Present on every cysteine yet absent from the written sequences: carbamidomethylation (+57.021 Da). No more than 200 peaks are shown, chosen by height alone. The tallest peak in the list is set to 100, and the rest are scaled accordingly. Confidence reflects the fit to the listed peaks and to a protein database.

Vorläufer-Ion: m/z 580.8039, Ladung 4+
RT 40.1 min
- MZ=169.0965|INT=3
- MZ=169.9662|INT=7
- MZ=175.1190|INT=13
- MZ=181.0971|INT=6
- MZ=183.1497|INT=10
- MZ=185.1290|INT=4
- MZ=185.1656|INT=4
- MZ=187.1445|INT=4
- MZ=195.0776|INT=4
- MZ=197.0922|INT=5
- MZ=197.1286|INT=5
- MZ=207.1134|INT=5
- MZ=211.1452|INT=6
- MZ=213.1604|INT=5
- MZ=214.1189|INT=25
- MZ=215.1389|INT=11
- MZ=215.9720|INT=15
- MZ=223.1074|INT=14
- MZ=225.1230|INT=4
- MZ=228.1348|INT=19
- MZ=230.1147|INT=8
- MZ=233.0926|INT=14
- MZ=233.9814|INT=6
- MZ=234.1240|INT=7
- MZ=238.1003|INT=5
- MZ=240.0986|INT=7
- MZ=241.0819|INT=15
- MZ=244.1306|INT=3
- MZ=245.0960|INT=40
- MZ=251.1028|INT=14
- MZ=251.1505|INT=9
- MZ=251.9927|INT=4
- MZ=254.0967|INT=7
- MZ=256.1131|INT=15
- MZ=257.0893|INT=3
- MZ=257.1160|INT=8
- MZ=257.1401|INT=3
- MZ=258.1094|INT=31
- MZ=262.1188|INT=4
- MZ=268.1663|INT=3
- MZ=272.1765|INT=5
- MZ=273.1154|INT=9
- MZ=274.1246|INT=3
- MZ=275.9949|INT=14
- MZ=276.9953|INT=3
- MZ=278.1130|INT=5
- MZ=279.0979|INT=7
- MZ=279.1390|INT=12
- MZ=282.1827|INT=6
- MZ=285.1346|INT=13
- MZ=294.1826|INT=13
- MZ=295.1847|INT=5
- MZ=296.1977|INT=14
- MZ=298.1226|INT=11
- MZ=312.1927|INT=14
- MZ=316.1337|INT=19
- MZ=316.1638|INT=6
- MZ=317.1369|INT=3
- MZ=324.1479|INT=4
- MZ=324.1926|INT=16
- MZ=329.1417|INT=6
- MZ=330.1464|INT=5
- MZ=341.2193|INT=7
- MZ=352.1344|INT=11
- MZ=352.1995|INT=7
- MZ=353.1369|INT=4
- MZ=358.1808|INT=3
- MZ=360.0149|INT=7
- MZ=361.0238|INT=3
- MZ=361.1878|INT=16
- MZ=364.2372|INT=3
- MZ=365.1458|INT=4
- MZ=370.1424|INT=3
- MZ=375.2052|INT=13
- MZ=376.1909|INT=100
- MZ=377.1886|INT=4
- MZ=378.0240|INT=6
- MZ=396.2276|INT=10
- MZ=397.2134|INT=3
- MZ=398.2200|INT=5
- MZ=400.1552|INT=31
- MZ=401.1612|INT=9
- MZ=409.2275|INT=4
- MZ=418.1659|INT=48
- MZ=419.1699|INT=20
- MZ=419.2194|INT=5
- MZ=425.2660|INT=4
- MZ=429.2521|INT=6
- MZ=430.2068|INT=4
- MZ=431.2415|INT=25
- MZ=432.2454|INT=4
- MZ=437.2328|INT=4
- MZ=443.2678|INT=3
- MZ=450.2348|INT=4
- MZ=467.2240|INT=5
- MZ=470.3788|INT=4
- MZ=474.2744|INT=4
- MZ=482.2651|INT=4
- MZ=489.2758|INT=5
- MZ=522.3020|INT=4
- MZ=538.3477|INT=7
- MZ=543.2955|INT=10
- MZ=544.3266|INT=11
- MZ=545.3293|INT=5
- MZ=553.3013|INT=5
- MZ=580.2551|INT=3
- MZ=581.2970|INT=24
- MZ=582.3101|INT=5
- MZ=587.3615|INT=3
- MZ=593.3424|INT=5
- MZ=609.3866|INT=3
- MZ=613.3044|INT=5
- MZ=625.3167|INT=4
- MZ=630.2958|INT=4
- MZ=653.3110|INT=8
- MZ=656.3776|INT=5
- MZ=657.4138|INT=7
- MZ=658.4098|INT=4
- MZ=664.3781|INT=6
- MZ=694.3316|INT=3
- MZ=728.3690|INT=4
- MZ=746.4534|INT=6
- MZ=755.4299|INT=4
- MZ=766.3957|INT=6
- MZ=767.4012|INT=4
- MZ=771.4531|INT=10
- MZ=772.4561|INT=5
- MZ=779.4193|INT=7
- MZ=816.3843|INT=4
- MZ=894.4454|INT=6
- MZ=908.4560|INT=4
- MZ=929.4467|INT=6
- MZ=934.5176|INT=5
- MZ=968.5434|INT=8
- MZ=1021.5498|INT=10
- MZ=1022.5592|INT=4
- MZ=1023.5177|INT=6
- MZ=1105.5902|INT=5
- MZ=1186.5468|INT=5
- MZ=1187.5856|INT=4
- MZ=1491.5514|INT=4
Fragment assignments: 294.18 y2 +FK, 431.24 y3 +H, 544.33 y4 +L, 657.41 y5 +L, 771.45 y6 +N, 934.52 y7 +Y, 1021.55 y8 +S, 279.10 b2 +YD, 630.30 b5 +TLH, 929.45 b7 +WI, 1186.55 b9 +QE, 251.10 a2, 295.18 y2 isotope, 432.25 y3 isotope, 545.33 y4 isotope, 772.46 y6 isotope, 1022.56 y8 isotope
Proposed peptides: {"YDTLHWIQEISYNLLHFK": "highly likely"}
Intensity explained: 12%
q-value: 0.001
Protein match: Putative ABC-type transport system, ATPase and permease component (NITMOv2_4294, A0A0K2GIB1)
Residues: 200-217
Species: Nitrospira moscoviensis
Measured neutral mass: 2319.186 Da
Order taken from the database: Y1-D2, T3-H5, W6-I7, Q8-E9, F17-K18

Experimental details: The sample was obtained from Nitrospira moscoviensis. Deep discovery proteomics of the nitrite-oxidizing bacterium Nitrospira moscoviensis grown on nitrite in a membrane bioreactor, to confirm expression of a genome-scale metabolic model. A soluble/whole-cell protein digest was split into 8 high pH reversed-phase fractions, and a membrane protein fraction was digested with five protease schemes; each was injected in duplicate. Sample conditions: strain: M-1; genome: NZ_CP011801.1; material: cells; medium: NOB mineral salts medium with nitrite; setting: membrane bioreactor, steady state; extract: membrane protein fraction (DDM solubilised). enzyme=trypsin. MS used: Q Exactive.